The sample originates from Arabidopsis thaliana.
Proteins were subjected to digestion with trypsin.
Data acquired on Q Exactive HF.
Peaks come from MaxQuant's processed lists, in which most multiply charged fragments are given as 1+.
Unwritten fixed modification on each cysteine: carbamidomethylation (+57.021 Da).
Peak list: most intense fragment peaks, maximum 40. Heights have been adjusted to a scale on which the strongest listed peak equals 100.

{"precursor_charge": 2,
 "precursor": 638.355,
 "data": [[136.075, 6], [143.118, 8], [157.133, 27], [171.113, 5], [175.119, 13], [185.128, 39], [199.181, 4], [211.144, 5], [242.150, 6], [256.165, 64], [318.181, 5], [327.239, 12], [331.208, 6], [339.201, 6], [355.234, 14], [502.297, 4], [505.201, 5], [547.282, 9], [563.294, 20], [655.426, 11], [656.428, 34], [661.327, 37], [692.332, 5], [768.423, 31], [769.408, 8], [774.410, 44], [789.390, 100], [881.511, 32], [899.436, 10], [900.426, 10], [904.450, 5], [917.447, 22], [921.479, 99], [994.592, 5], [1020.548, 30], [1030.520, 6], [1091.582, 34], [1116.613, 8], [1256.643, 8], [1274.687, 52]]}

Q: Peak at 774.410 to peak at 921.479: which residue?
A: Observed 147.069, residue mass 147.068, matched to phenylalanine (F).

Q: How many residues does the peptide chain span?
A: Residue count: 12.

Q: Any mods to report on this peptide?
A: Negative.

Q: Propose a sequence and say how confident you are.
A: ALAVFLNSEGVR 0.99

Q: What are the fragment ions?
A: 175.119 y1; 331.208 y3; 547.282 y5; 661.327 y6; 774.410 y7; 921.479 y8; 1020.548 y9; 1091.582 y10; 185.128 b2; 256.165 b3; 355.234 b4; 502.297 b5; 904.450 y8-NH3; 157.133 a2; 327.239 a4; 143.118 int. AV-CO; 171.113 int. AV; 318.181 int. AVF

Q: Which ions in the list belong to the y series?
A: y1, y3, y5, y6, y7, y8, y9 and y10.

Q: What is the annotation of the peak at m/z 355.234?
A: The signal at m/z 355.234 corresponds to b4, namely the first 4 residues (ALAV), charge 1+.